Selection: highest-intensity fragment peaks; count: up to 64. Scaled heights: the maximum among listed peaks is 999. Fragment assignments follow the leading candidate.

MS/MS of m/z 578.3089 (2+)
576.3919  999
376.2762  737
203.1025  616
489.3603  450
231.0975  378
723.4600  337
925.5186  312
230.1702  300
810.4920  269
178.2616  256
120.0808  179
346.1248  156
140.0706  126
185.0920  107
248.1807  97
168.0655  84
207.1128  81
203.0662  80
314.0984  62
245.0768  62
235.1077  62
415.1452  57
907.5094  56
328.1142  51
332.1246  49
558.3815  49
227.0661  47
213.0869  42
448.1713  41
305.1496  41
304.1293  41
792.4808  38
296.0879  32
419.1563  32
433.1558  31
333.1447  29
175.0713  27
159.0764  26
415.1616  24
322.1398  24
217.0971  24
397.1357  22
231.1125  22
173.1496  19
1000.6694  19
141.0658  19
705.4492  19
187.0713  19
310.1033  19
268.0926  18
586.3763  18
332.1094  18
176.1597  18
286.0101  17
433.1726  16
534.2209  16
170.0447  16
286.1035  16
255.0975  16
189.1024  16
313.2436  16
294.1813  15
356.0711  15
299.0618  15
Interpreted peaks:
- 576.3919: y(3)
- 376.2762: y(1)
- 203.1025: a(2)
- 489.3603: y(2)
- 231.0975: b(2)
- 723.4600: y(4)
- 925.5186: y(6)
- 230.1702: cleaved tag
- 810.4920: y(5)
- 120.0808: imm(F)
- 346.1248: b(3)
- 207.1128: int(SF-CO)
- 203.0662: int(DS)
- 314.0984: int(EDS-H2O)
- 245.0768: int(ED)
- 235.1077: int(SF)
- 415.1452: b(4)-H2O
- 907.5094: y(6)-H2O
- 328.1142: b(3)-H2O
- 558.3815: y(3)-H2O
- 227.0661: int(ED-H2O)
- 213.0869: b(2)-H2O
- 304.1293: int(SFS-H2O)
- 792.4808: y(5)-H2O
- 433.1558: b(4)
- 175.0713: int(DS-CO)
- 322.1398: int(SFS)
- 217.0971: int(SF-H2O)
- 705.4492: y(4)-H2O
- 332.1094: int(EDS)
Match: TEDSFSLK(+229.16) (almost certain)
Mods: a TMT 6/10/11-plex tag on K8 | Mass error: +0.9 ppm | Intensity explained: 81% | Bonds covered: 6 of 7

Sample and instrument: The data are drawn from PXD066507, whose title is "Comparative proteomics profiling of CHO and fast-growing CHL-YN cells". Species sampled: Cricetulus griseus. Recorded for this sample: tmt channels: CHO-K1-IgG cells, CHL-YN-IgG cells, lung tissue (triplicates); fraction: 23. enzyme=trypsin. Fragment spectra were generated by HCD and measured on Orbitrap Fusion Lumos.